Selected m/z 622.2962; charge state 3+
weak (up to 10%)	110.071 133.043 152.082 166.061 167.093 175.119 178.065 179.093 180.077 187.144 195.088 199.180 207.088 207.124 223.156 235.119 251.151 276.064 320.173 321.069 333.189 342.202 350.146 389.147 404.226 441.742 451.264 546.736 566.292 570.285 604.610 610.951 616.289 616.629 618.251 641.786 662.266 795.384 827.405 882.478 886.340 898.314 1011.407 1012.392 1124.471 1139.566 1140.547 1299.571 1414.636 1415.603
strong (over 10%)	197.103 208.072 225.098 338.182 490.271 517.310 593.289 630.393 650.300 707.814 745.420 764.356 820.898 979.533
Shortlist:
- SHLLDC(+57.02)C(+57.02)PHDILAGTR: secure
Chemical formula: C77H125N25O25S2
Monoisotopic mass: 1863.8720 Da
Mass error: -2.8 ppm
Intensity explained: 83%
Measured neutral mass: 1863.867 Da
Peaks accounted for:
- 225.098: b2
- 820.898: y14^2
- 979.533: y9
- 764.356: y13^2
- 338.182: b3
- 745.420: y7
- 650.300: y11^2
- 707.814: y12^2
- 197.103: a2
- 630.393: y6
- 593.289: y15^3
- 490.271: y9^2
- 517.310: y5
- 110.071: H immonium
- 882.478: y8
- 404.226: y4
- 133.043: C(cam) immonium
- 175.119: y1
- 618.251: b10^2
- 441.742: y8^2
- 333.189: y3
- 570.285: y10^2
- 566.292: b5
- 1139.566: y10
- 616.629: p-17^3
- 320.173: b3-18
- 207.088: b2-18
- 451.264: b4
- 389.147: internal-LDC(+57.02)
- 276.064: internal-DC(+57.02)
- 235.119: internal-PH
- 207.124: internal-PH-28
- 251.151: internal-HL
- 616.289: p-18^3
- 641.786: y11-17^2
- 342.202: internal-LLD
- 350.146: internal-PHD
- 223.156: internal-HL-28
- 321.069: internal-C(+57.02)C(+57.02)

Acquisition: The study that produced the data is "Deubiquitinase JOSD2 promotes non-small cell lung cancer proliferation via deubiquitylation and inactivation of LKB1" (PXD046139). The origin of the sample is Homo sapiens. 293FT/293T cells expressing JOSD2-HA or JOSD2-SBP (or vector); NP40/RIPA lysis; HA-bead or streptavidin pull-down; on-bead trypsin digestion; LC-MS/MS on a Q Exactive Plus. Sample conditions: material: cell lysate affinity pull-down. Cleavage enzyme: trypsin. Precursors were fragmented using HCD; instrument: Q Exactive Plus.